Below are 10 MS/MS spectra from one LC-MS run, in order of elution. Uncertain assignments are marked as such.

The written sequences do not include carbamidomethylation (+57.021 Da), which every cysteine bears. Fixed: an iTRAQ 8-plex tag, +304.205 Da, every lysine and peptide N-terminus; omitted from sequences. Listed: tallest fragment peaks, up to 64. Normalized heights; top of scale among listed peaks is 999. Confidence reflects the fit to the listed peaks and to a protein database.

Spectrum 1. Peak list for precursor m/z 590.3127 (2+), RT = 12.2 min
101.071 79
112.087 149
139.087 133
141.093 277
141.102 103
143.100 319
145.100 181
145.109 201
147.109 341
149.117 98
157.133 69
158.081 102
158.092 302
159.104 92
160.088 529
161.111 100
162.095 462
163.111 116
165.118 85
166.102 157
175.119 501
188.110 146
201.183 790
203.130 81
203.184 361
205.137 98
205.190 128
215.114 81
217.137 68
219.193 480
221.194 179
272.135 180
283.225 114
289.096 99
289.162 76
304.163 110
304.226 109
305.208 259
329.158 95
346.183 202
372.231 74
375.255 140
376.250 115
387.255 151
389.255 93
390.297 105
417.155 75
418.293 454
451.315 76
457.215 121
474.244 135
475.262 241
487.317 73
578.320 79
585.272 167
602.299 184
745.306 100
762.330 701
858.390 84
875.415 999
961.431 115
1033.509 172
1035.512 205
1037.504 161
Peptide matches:
1. ICQQGGGR	firm
Bond coverage: 6 of 7
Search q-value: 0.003
Protein's organism: Microcystis aeruginosa
Precursor neutral mass: 1178.611 Da
Annotated peaks:
101.071 79 imm(Q)
112.087 149 imm(R-NH3)
139.087 133 ?
141.093 277 ?
141.102 103 ?
143.100 319 ?
145.100 181 ?
145.109 201 ?
147.109 341 ?
149.117 98 ?
157.133 69 ?
158.081 102 ?
158.092 302 y1-NH3
159.104 92 ?
160.088 529 ?
161.111 100 ?
162.095 462 ?
163.111 116 ?
165.118 85 ?
166.102 157 ?
175.119 501 y1
188.110 146 ?
201.183 790 ?
203.130 81 ?
203.184 361 ?
205.137 98 ?
205.190 128 ?
215.114 81 y2-NH3
217.137 68 ?
219.193 480 ?
221.194 179 ?
272.135 180 y3-NH3
283.225 114 ?
289.096 99 ?
289.162 76 y3
304.163 110 ?
304.226 109 ?
305.208 259 ?
329.158 95 y4-NH3
346.183 202 y4
372.231 74 ?
375.255 140 ?
376.250 115 ?
387.255 151 ?
389.255 93 ?
390.297 105 a1
417.155 75 int. CQQ
418.293 454 b1
451.315 76 ?
457.215 121 y5-NH3
474.244 135 y5
475.262 241 ?
487.317 73 ?
578.320 79 ?
585.272 167 y6-NH3
602.299 184 y6
745.306 100 y7-NH3
762.330 701 y7
858.390 84 ?
875.415 999 ?
961.431 115 ?
1033.509 172 ?
1035.512 205 ?
1037.504 161 ?

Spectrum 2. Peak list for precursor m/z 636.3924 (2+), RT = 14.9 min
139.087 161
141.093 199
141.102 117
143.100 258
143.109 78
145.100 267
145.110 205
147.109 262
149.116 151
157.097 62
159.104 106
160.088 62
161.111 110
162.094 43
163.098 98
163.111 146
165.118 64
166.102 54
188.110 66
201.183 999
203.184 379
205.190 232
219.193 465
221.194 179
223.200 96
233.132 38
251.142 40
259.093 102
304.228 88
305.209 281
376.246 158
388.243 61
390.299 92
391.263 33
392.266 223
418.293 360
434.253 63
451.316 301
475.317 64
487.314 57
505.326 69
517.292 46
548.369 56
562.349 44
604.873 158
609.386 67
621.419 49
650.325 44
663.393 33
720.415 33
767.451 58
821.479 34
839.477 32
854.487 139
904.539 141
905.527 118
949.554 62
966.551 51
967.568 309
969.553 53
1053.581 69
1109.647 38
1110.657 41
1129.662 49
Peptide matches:
1. LSGTGTK	good
Bond coverage: 6 of 6
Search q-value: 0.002
Protein's organism: Microcystis aeruginosa
Precursor neutral mass: 1270.770 Da
Annotated peaks:
139.087 161 ?
141.093 199 ?
141.102 117 ?
143.100 258 ?
143.109 78 ?
145.100 267 ?
145.110 205 ?
147.109 262 ?
149.116 151 ?
157.097 62 ?
159.104 106 ?
160.088 62 ?
161.111 110 ?
162.094 43 ?
163.098 98 ?
163.111 146 ?
165.118 64 ?
166.102 54 ?
188.110 66 ?
201.183 999 ?
203.184 379 ?
205.190 232 ?
219.193 465 ?
221.194 179 ?
223.200 96 ?
233.132 38 ?
251.142 40 ?
259.093 102 ?
304.228 88 ?
305.209 281 whole tag
376.246 158 ?
388.243 61 ?
390.299 92 a1
391.263 33 ?
392.266 223 ?
418.293 360 b1
434.253 63 ?
451.316 301 y1
475.317 64 ?
487.314 57 b2-H2O
505.326 69 b2
517.292 46 ?
548.369 56 ?
562.349 44 b3
604.873 158 ?
609.386 67 y3
621.419 49 ?
650.325 44 ?
663.393 33 b4
720.415 33 b5
767.451 58 y5
821.479 34 ?
839.477 32 ?
854.487 139 y6
904.539 141 ?
905.527 118 ?
949.554 62 ?
966.551 51 ?
967.568 309 ?
969.553 53 ?
1053.581 69 ?
1109.647 38 ?
1110.657 41 ?
1129.662 49 ?

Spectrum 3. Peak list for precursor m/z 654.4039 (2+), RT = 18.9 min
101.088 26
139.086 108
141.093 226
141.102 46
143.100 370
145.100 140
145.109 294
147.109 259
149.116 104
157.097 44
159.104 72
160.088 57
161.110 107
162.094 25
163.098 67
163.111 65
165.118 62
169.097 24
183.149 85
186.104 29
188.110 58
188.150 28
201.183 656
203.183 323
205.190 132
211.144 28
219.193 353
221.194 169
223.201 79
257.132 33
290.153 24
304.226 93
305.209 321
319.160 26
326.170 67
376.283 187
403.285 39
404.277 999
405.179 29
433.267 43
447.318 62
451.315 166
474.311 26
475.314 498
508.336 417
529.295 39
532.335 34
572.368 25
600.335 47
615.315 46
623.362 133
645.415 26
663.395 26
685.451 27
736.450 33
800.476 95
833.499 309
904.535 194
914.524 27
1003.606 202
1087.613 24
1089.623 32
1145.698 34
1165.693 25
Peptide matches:
1. VAPIDGK	good
Bond coverage: 6 of 6
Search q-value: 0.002
Protein's organism: Microcystis aeruginosa
Precursor neutral mass: 1306.793 Da
Annotated peaks:
101.088 26 ?
139.086 108 ?
141.093 226 ?
141.102 46 ?
143.100 370 ?
145.100 140 ?
145.109 294 ?
147.109 259 ?
149.116 104 ?
157.097 44 ?
159.104 72 ?
160.088 57 ?
161.110 107 ?
162.094 25 ?
163.098 67 ?
163.111 65 ?
165.118 62 ?
169.097 24 ?
183.149 85 ?
186.104 29 ?
188.110 58 ?
188.150 28 ?
201.183 656 ?
203.183 323 ?
205.190 132 ?
211.144 28 ?
219.193 353 ?
221.194 169 ?
223.201 79 ?
257.132 33 ?
290.153 24 ?
304.226 93 ?
305.209 321 whole tag
319.160 26 ?
326.170 67 int. PID
376.283 187 a1
403.285 39 ?
404.277 999 b1
405.179 29 ?
433.267 43 ?
447.318 62 a2
451.315 166 y1
474.311 26 ?
475.314 498 b2
508.336 417 y2
529.295 39 ?
532.335 34 ?
572.368 25 b3
600.335 47 ?
615.315 46 ?
623.362 133 y3
645.415 26 ?
663.395 26 ?
685.451 27 b4
736.450 33 y4
800.476 95 b5
833.499 309 y5
904.535 194 y6
914.524 27 ?
1003.606 202 ?
1087.613 24 ?
1089.623 32 ?
1145.698 34 ?
1165.693 25 ?

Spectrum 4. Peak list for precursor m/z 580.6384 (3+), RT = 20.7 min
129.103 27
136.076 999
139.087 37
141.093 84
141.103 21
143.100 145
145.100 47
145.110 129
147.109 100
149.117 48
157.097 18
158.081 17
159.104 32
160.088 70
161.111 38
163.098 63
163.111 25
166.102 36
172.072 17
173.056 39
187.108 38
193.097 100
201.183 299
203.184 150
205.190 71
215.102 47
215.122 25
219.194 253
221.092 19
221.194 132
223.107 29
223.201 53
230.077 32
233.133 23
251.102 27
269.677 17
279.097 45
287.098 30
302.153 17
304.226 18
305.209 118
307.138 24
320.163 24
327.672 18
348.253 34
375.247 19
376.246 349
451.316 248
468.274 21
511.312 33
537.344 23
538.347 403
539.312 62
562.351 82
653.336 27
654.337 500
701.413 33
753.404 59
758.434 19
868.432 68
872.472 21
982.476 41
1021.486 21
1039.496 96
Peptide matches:
1. AYDVDGGGYSK	firm
Bond coverage: 9 of 10
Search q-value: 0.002
Protein's organism: Microcystis aeruginosa
Precursor neutral mass: 1738.893 Da
Annotated peaks:
129.103 27 ?
136.076 999 imm(Y)
139.087 37 ?
141.093 84 ?
141.103 21 ?
143.100 145 ?
145.100 47 ?
145.110 129 ?
147.109 100 ?
149.117 48 ?
157.097 18 ?
158.081 17 ?
159.104 32 ?
160.088 70 ?
161.111 38 ?
163.098 63 ?
163.111 25 ?
166.102 36 ?
172.072 17 int. GGG
173.056 39 int. DG
187.108 38 int. DV-CO
193.097 100 int. GY-CO
201.183 299 ?
203.184 150 ?
205.190 71 ?
215.102 47 int. DV
215.122 25 ?
219.194 253 ?
221.092 19 int. GY
221.194 132 ?
223.107 29 int. YS-CO
223.201 53 ?
230.077 32 int. DGG
233.133 23 ?
251.102 27 int. YS
269.677 17 y2 2+
279.097 45 int. YD
287.098 30 int. DGGG
302.153 17 ?
304.226 18 ?
305.209 118 whole tag
307.138 24 ?
320.163 24 ?
327.672 18 ?
348.253 34 a1
375.247 19 ?
376.246 349 b1
451.316 248 y1
468.274 21 ?
511.312 33 a2
537.344 23 ?
538.347 403 y2
539.312 62 b2
562.351 82 ?
653.336 27 ?
654.337 500 b3
701.413 33 y3
753.404 59 b4
758.434 19 y4
868.432 68 b5
872.472 21 y6
982.476 41 b7
1021.486 21 b8-H2O
1039.496 96 b8

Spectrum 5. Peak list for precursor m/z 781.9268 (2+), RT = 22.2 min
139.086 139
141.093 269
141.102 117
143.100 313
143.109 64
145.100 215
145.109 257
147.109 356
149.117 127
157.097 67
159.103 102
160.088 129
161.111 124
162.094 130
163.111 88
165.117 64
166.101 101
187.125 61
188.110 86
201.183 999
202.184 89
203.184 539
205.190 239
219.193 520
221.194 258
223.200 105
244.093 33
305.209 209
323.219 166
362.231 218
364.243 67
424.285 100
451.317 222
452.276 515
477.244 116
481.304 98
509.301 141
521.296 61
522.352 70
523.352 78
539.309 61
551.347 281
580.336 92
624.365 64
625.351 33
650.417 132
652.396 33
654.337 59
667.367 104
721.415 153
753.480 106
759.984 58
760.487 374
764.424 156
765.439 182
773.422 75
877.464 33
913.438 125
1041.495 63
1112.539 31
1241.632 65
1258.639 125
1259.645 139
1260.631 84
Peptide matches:
1. GFASMDQAK	firm
Bond coverage: 8 of 8
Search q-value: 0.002
Protein's organism: Microcystis aeruginosa
Precursor neutral mass: 1561.839 Da
Annotated peaks:
139.086 139 ?
141.093 269 ?
141.102 117 ?
143.100 313 ?
143.109 64 ?
145.100 215 ?
145.109 257 ?
147.109 356 ?
149.117 127 ?
157.097 67 ?
159.103 102 ?
160.088 129 ?
161.111 124 ?
162.094 130 ?
163.111 88 ?
165.117 64 ?
166.101 101 ?
187.125 61 ?
188.110 86 ?
201.183 999 ?
202.184 89 ?
203.184 539 ?
205.190 239 ?
219.193 520 ?
221.194 258 ?
223.200 105 ?
244.093 33 ?
305.209 209 whole tag
323.219 166 ?
362.231 218 b1
364.243 67 ?
424.285 100 ?
451.317 222 y1
452.276 515 ?
477.244 116 ?
481.304 98 a2
509.301 141 b2
521.296 61 ?
522.352 70 y2
523.352 78 ?
539.309 61 ?
551.347 281 ?
580.336 92 b3
624.365 64 ?
625.351 33 ?
650.417 132 y3
652.396 33 ?
654.337 59 ?
667.367 104 b4
721.415 153 ?
753.480 106 ?
759.984 58 ?
760.487 374 ?
764.424 156 ?
765.439 182 y4
773.422 75 precursor-NH3 2+
877.464 33 ?
913.438 125 b6
1041.495 63 b7
1112.539 31 b8
1241.632 65 ?
1258.639 125 ?
1259.645 139 ?
1260.631 84 ?

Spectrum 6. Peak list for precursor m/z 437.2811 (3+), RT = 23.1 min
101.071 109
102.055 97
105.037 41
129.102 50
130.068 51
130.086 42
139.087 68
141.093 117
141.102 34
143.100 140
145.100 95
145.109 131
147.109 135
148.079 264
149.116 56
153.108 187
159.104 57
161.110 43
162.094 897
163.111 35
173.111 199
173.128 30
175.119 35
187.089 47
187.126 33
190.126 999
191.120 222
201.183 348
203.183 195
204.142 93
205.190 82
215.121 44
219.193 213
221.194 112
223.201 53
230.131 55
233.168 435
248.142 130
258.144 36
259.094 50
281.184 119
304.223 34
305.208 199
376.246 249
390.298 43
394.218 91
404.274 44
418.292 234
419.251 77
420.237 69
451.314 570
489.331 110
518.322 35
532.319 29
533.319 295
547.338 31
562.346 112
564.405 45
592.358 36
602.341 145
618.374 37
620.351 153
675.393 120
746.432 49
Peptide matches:
1. ALEGALK	tentative
2. ALEGAIK	speculative
Precursor neutral mass: 1308.821 Da
Annotated peaks, taking the likeliest candidate:
101.071 109 ?
102.055 97 imm(E)
105.037 41 ?
129.102 50 ?
130.068 51 ?
130.086 42 ?
139.087 68 ?
141.093 117 ?
141.102 34 ?
143.100 140 ?
145.100 95 ?
145.109 131 ?
147.109 135 ?
148.079 264 ?
149.116 56 ?
153.108 187 ?
159.104 57 ?
161.110 43 ?
162.094 897 ?
163.111 35 ?
173.111 199 ?
173.128 30 ?
175.119 35 ?
187.089 47 ?
187.126 33 ?
190.126 999 ?
191.120 222 ?
201.183 348 ?
203.183 195 ?
204.142 93 ?
205.190 82 ?
215.121 44 ?
219.193 213 ?
221.194 112 ?
223.201 53 ?
230.131 55 ?
233.168 435 ?
248.142 130 ?
258.144 36 ?
259.094 50 ?
281.184 119 ?
304.223 34 ?
305.208 199 whole tag
376.246 249 b1
390.298 43 ?
394.218 91 ?
404.274 44 ?
418.292 234 ?
419.251 77 ?
420.237 69 ?
451.314 570 y1
489.331 110 b2
518.322 35 ?
532.319 29 ?
533.319 295 ?
547.338 31 ?
562.346 112 ?
564.405 45 y2
592.358 36 ?
602.341 145 ?
618.374 37 b3
620.351 153 ?
675.393 120 b4
746.432 49 b5

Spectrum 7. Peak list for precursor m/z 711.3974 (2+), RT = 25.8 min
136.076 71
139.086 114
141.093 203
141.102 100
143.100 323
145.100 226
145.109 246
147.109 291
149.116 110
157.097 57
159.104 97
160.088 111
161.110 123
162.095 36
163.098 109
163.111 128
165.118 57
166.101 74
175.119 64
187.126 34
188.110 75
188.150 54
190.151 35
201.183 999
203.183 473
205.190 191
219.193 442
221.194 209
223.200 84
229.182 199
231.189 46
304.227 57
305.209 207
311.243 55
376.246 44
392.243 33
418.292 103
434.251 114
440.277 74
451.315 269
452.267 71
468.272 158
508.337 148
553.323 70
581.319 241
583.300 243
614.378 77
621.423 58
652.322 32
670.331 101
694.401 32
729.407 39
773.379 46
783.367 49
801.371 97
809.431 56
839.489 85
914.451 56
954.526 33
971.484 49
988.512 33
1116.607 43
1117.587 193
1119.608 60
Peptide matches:
1. YDSMLGK	firm
Bond coverage: 6 of 6
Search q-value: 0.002
Protein's organism: Microcystis aeruginosa
Precursor neutral mass: 1420.780 Da
Annotated peaks:
136.076 71 imm(Y)
139.086 114 ?
141.093 203 ?
141.102 100 ?
143.100 323 ?
145.100 226 ?
145.109 246 ?
147.109 291 ?
149.116 110 ?
157.097 57 ?
159.104 97 ?
160.088 111 ?
161.110 123 ?
162.095 36 ?
163.098 109 ?
163.111 128 ?
165.118 57 ?
166.101 74 ?
175.119 64 ?
187.126 34 ?
188.110 75 ?
188.150 54 ?
190.151 35 ?
201.183 999 ?
203.183 473 ?
205.190 191 ?
219.193 442 ?
221.194 209 ?
223.200 84 ?
229.182 199 ?
231.189 46 ?
304.227 57 ?
305.209 207 whole tag
311.243 55 ?
376.246 44 ?
392.243 33 ?
418.292 103 ?
434.251 114 ?
440.277 74 a1
451.315 269 y1
452.267 71 ?
468.272 158 b1
508.337 148 y2
553.323 70 ?
581.319 241 ?
583.300 243 b2
614.378 77 ?
621.423 58 y3
652.322 32 b3-H2O
670.331 101 b3
694.401 32 ?
729.407 39 ?
773.379 46 a4
783.367 49 b4-H2O
801.371 97 b4
809.431 56 ?
839.489 85 y5
914.451 56 b5
954.526 33 y6
971.484 49 b6
988.512 33 ?
1116.607 43 ?
1117.587 193 ?
1119.608 60 ?

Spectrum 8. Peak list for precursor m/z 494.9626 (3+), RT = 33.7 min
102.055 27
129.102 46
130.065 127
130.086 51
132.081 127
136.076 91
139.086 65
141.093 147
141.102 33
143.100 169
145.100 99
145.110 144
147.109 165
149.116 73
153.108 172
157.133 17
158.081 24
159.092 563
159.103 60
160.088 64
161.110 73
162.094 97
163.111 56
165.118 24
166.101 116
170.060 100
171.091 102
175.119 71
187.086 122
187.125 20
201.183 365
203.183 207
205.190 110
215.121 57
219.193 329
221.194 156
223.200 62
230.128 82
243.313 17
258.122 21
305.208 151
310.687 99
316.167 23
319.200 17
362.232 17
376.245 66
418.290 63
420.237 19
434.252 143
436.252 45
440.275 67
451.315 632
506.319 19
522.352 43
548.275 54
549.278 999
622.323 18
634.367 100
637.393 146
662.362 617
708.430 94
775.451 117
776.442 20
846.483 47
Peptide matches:
1. EDLIAWK	firm
Bond coverage: 6 of 6
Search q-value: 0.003
Protein's organism: Microcystis aeruginosa
Precursor neutral mass: 1481.866 Da
Annotated peaks:
102.055 27 imm(E)
129.102 46 ?
130.065 127 ?
130.086 51 ?
132.081 127 ?
136.076 91 ?
139.086 65 ?
141.093 147 ?
141.102 33 ?
143.100 169 ?
145.100 99 ?
145.110 144 ?
147.109 165 ?
149.116 73 ?
153.108 172 ?
157.133 17 ?
158.081 24 ?
159.092 563 imm(W)
159.103 60 ?
160.088 64 ?
161.110 73 ?
162.094 97 ?
163.111 56 ?
165.118 24 ?
166.101 116 ?
170.060 100 ?
171.091 102 ?
175.119 71 ?
187.086 122 ?
187.125 20 ?
201.183 365 ?
203.183 207 ?
205.190 110 ?
215.121 57 ?
219.193 329 ?
221.194 156 ?
223.200 62 ?
230.128 82 int. AW-CO
243.313 17 ?
258.122 21 int. AW
305.208 151 whole tag
310.687 99 y2-NH3 2+
316.167 23 ?
319.200 17 y2 2+
362.232 17 ?
376.245 66 ?
418.290 63 ?
420.237 19 ?
434.252 143 b1
436.252 45 ?
440.275 67 ?
451.315 632 y1
506.319 19 ?
522.352 43 ?
548.275 54 ?
549.278 999 b2
622.323 18 ?
634.367 100 a3
637.393 146 y2
662.362 617 b3
708.430 94 y3
775.451 117 b4
776.442 20 ?
846.483 47 b5

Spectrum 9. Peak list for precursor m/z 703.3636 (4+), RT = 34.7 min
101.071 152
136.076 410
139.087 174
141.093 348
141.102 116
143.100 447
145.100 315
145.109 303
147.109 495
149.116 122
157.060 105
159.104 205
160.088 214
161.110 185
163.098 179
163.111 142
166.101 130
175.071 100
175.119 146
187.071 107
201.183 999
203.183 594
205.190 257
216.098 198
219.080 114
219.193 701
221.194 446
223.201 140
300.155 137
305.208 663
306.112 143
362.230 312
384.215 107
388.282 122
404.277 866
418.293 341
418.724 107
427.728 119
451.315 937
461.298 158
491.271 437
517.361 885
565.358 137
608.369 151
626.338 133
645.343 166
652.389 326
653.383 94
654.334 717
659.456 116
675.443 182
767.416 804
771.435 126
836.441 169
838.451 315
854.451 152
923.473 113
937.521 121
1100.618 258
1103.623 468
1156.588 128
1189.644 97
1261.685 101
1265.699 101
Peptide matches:
1. GEYLSSSQLDALSAM(ox)VADSNK	firm
Bond coverage: 12 of 20
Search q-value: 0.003
Protein's organism: Microcystis aeruginosa
Precursor neutral mass: 2809.425 Da
Annotated peaks:
101.071 152 imm(Q)
136.076 410 imm(Y)
139.087 174 ?
141.093 348 ?
141.102 116 ?
143.100 447 ?
145.100 315 ?
145.109 303 ?
147.109 495 ?
149.116 122 ?
157.060 105 ?
159.104 205 ?
160.088 214 ?
161.110 185 ?
163.098 179 ?
163.111 142 ?
166.101 130 ?
175.071 100 ?
175.119 146 ?
187.071 107 ?
201.183 999 ?
203.183 594 ?
205.190 257 ?
216.098 198 ?
219.080 114 ?
219.193 701 ?
221.194 446 ?
223.201 140 ?
300.155 137 int. LDA
305.208 663 whole tag
306.112 143 int. SAM(ox)
362.230 312 b1
384.215 107 y4 2+
388.282 122 ?
404.277 866 ?
418.293 341 ?
418.724 107 ?
427.728 119 ?
451.315 937 y1
461.298 158 ?
491.271 437 b2
517.361 885 ?
565.358 137 y2
608.369 151 ?
626.338 133 a3
645.343 166 ?
652.389 326 y3
653.383 94 ?
654.334 717 b3
659.456 116 ?
675.443 182 ?
767.416 804 b4
771.435 126 ?
836.441 169 b5-H2O
838.451 315 y5
854.451 152 b5
923.473 113 b6-H2O
937.521 121 y6
1100.618 258 ?
1103.623 468 ?
1156.588 128 b8
1189.644 97 ?
1261.685 101 ?
1265.699 101 ?

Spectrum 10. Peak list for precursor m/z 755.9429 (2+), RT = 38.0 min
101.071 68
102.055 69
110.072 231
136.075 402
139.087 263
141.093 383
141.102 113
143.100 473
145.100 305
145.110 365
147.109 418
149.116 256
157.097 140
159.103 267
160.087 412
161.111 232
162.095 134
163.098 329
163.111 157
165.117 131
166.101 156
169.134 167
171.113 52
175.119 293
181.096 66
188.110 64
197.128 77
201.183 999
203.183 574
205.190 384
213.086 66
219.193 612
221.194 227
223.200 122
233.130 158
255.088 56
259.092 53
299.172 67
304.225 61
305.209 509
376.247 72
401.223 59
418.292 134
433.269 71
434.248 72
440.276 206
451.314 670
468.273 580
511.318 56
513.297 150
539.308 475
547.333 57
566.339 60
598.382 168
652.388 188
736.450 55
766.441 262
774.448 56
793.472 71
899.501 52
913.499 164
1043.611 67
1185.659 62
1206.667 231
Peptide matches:
1. YALNFFK	firm
Bond coverage: 6 of 6
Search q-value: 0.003
Protein's organism: Microcystis aeruginosa
Precursor neutral mass: 1509.871 Da
Annotated peaks:
101.071 68 ?
102.055 69 ?
110.072 231 ?
136.075 402 imm(Y)
139.087 263 ?
141.093 383 ?
141.102 113 ?
143.100 473 ?
145.100 305 ?
145.110 365 ?
147.109 418 ?
149.116 256 ?
157.097 140 ?
159.103 267 ?
160.087 412 ?
161.111 232 ?
162.095 134 ?
163.098 329 ?
163.111 157 ?
165.117 131 ?
166.101 156 ?
169.134 167 ?
171.113 52 ?
175.119 293 ?
181.096 66 ?
188.110 64 ?
197.128 77 ?
201.183 999 ?
203.183 574 ?
205.190 384 ?
213.086 66 ?
219.193 612 ?
221.194 227 ?
223.200 122 ?
233.130 158 ?
255.088 56 ?
259.092 53 ?
299.172 67 ?
304.225 61 ?
305.209 509 whole tag
376.247 72 ?
401.223 59 ?
418.292 134 ?
433.269 71 ?
434.248 72 ?
440.276 206 a1
451.314 670 y1
468.273 580 b1
511.318 56 a2
513.297 150 ?
539.308 475 b2
547.333 57 ?
566.339 60 ?
598.382 168 y2
652.388 188 b3
736.450 55 ?
766.441 262 b4
774.448 56 ?
793.472 71 ?
899.501 52 ?
913.499 164 b5
1043.611 67 y6
1185.659 62 ?
1206.667 231 ?

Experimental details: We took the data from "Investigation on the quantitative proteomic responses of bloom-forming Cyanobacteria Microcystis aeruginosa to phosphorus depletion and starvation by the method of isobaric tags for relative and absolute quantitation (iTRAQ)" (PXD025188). The sample under study is from Microcystis aeruginosa. Sample conditions: strain: FACHB-905; material: cells; medium: BG-11 with varied phosphorus; time: 7 days; mixed conditions: phosphorus 5.4 mg/L (2 replicates), 0.054 mg/L (3 replicates), 0 mg/L (3 replicates); fraction: SCX fraction 8. Proteolysis: trypsin. Fragmentation: HCD; instrument: Q Exactive HF.